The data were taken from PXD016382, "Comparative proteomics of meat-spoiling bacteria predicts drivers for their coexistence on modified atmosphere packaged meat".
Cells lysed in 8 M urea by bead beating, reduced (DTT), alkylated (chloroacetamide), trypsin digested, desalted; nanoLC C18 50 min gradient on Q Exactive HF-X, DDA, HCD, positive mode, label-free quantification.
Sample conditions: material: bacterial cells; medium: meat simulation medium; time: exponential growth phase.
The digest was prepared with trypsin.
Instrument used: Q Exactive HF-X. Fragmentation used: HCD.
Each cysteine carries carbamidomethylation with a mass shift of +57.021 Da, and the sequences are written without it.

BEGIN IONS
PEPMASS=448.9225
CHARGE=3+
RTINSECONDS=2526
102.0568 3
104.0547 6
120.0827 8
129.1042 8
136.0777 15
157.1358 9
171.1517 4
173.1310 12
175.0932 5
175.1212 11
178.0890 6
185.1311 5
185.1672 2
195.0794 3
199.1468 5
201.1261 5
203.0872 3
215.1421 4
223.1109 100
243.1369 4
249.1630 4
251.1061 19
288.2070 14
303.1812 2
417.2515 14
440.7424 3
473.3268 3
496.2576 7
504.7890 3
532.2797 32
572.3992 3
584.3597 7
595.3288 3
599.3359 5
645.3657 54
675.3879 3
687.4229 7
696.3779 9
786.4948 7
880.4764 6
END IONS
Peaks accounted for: 175.12: y1; 473.33: y4; 572.40: y5; 687.42: y6; 786.49: y7; 203.09: b2; 175.09: a2; 102.06: immonium E; 104.05: immonium M
Hits:
  MAENIVDVAVKR, 90%
Formula: C57H101N17O18S
Calculated mass: 1343.7231 Da
Share of listed intensity explained: 11%
Bonds covered: 6 of 11
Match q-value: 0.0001
Residues the ladder does not order: M1-A2, E3-I5, A9-K11